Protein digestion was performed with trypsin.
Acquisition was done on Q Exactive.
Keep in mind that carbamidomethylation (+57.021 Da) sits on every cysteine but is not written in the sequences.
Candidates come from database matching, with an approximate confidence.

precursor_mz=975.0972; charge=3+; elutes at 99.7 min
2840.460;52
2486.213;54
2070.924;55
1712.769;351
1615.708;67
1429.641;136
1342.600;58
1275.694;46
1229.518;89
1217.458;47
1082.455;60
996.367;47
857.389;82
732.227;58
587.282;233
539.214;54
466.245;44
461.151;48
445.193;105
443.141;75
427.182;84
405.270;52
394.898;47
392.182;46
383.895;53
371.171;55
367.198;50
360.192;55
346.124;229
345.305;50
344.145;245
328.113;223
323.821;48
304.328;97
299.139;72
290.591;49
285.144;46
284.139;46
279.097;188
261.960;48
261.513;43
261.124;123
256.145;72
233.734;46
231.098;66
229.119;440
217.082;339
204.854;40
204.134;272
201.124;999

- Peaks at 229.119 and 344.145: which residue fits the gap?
  Gap of 115.026 observed, consistent with residue mass 115.027 for aspartate (D).

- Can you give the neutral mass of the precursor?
  Computed: 2922.270 Da. Method: (m/z − 1.00728) × 3.

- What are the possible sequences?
  * DLDTEDYYPVPWSLFHENDYGYGK	0.99

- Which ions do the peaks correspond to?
  201.124 = a2, 204.134 = y2, 217.082 = int DT, 229.119 = b2, 231.098 = int TE, 256.145 = int PW-CO, 261.124 = int YP, 279.097 = int DY, 284.139 = int PW, 328.113 = int DTE-H2O, 344.145 = b3, 346.124 = int DTE, 360.192 = int YPV, 367.198 = y3, 371.171 = int PWS, 427.182 = b4-H2O, 445.193 = b4, 461.151 = int DTED, 539.214 = int DYYP, 587.282 = y5, 1082.455 = y9, 1229.518 = y10, 1342.600 = y11, 1429.641 = y12, 1615.708 = y13, 1712.769 = y14